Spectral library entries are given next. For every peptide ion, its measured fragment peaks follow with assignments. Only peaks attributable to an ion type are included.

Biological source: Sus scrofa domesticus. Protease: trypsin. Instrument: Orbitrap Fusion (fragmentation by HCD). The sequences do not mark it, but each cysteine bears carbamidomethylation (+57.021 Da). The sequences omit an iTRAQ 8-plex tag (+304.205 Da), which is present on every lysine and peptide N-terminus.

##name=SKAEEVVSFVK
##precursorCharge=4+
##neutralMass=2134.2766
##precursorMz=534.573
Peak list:
201.087=3 = internal AE
207.113=11 = internal SF-CO
211.107=2 = internal EV-H2O
229.118=3 = internal EV
235.105=5 = internal SF
259.092=2 = internal EE
275.694=3 = y2++
305.207=19 = cleaved tag
392.240=3 = b1
412.771=19 = b2++
433.266=8 = y5-H2O++
448.289=17 = b3++
451.313=96 = y1
512.811=36 = b4++
550.383=28 = y2
568.323=3 = b5-H2O++
577.333=100 = b5++
626.867=40 = b6++
676.401=11 = b7++
697.456=5 = y3
710.913=28 = b8-H2O++
719.914=6 = b8++
784.484=9 = y4
Posterior probability: 99%

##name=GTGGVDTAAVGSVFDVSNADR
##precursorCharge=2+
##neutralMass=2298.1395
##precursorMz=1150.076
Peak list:
157.097=3 = internal GV
158.093=7 = y1-NH3
175.119=70 = y1
202.083=3 = internal SN
273.119=7 = y2-NH3
290.147=4 = y2
344.155=4 = y3-NH3
361.184=7 = y3
362.229=51 = b1
435.283=11 = a2
445.268=10 = b2-H2O
458.202=9 = y4-NH3
463.278=17 = b2
475.224=7 = y4
502.290=4 = b3-H2O
520.299=13 = b3
545.235=4 = y5-NH3
549.326=3 = a4
559.306=3 = b4-H2O
562.258=19 = y5
577.320=27 = b4
643.322=5 = y6-H2O
644.306=5 = y6-NH3
648.396=17 = a5
661.327=100 = y6
676.391=20 = b5
758.343=3 = y7-H2O
759.327=4 = y7-NH3
773.399=3 = b6-H2O
776.353=11 = y7
791.416=62 = b6
864.475=3 = a7
874.453=7 = b7-H2O
892.463=15 = b7
923.420=14 = y8
935.513=4 = a8
945.494=5 = b8-H2O
963.500=23 = b8
1022.494=7 = y9
1034.538=29 = b9
1105.613=3 = a10
1109.521=8 = y10
1133.605=19 = b10
1141.072=11 = p-H2O++
1166.545=36 = y11
1190.618=4 = b11
1259.646=4 = b12-H2O
1265.611=13 = y12
1277.662=5 = b12
1336.647=16 = y13
1407.682=11 = y14
1508.734=26 = y15
1623.765=9 = y16
1638.837=7 = b15
1779.826=3 = y18
1937.889=3 = y20
Posterior probability: 99%

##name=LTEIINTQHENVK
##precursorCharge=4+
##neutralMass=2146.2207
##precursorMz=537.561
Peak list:
110.072=18 = immonium H
198.087=4 = internal NT-H2O
203.103=6 = internal TE-CO
213.087=5 = internal TE-H2O
216.098=6 = internal NT
228.135=8 = internal IN
231.098=10 = internal TE
249.099=9 = internal HE-H2O
267.109=8 = internal HE
390.299=10 = a1
418.293=69 = b1
451.314=97 = y1
465.768=23 = y5++
480.215=4 = internal HENV
481.217=7 = internal NTQH
501.331=35 = b2-H2O
519.344=18 = b2
520.791=8 = y6-H2O++
521.287=8 = y6-NH3++
550.383=14 = y2
580.320=7 = y7++
628.337=6 = y8-H2O++
628.832=15 = y8-NH3++
630.374=20 = b3-H2O
637.342=19 = y8++
648.384=100 = b3
664.429=22 = y3
685.375=6 = y9-NH3++
693.886=10 = y9++
761.467=29 = b4
775.462=4 = y4-H2O
776.451=4 = y4-NH3
793.471=21 = y4
930.530=19 = y5
Posterior probability: 99%